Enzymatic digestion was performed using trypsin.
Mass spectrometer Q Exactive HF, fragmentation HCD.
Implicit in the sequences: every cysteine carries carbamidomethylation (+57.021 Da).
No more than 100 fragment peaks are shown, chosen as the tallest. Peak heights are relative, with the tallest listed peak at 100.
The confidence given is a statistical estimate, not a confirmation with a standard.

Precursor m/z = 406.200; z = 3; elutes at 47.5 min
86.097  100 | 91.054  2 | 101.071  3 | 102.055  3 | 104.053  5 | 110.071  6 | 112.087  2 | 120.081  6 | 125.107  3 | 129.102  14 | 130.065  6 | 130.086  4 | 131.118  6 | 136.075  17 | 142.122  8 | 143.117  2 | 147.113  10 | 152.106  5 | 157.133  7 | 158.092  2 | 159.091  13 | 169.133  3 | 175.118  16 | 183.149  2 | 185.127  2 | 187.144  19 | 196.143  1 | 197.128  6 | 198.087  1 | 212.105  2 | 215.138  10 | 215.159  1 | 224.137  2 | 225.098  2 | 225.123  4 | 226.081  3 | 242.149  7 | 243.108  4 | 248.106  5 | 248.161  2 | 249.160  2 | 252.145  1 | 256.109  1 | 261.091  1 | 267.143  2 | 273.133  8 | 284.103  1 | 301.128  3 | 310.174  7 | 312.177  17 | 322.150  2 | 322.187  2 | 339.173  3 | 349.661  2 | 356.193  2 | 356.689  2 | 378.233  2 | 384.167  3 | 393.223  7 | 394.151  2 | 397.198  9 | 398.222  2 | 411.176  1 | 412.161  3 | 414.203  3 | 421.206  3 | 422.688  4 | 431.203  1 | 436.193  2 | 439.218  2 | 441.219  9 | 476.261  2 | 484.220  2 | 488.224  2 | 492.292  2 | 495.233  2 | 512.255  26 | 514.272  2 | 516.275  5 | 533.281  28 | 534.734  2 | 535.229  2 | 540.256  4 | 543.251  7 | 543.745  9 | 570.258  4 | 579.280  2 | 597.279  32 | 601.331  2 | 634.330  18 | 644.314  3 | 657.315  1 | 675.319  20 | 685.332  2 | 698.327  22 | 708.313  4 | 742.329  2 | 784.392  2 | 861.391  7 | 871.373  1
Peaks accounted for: y1 +R (175.118), y2 +H (312.177), y3 +E (441.219), y5 +FS (675.319), y6 +W (861.391), y6^2 (431.203), y7^2 +N (488.224), b2 +IQ (242.149), b3 +N (356.193), y1-17 (158.092), y3-18^2 (212.105), y6-17^2 (422.688), y8-18^2 (543.251), y8-17^2 (543.745), b2-18 (224.137), b2-17 (225.123), int. NWFS (535.229), imm(L/I) (86.097), imm(Q) (101.071), imm(E) (102.055), imm(H) (110.071), imm(R-17) (112.087), imm(F) (120.081), imm(W) (159.091)
ID: IQNWFSEHR
Posterior probability: 99%
Lower-ranked matches: -
Molecular formula: C55H77N17O15
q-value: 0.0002
Measured neutral mass: 1215.578 Da
Stretches of unproven order: I1-Q2, F5-S6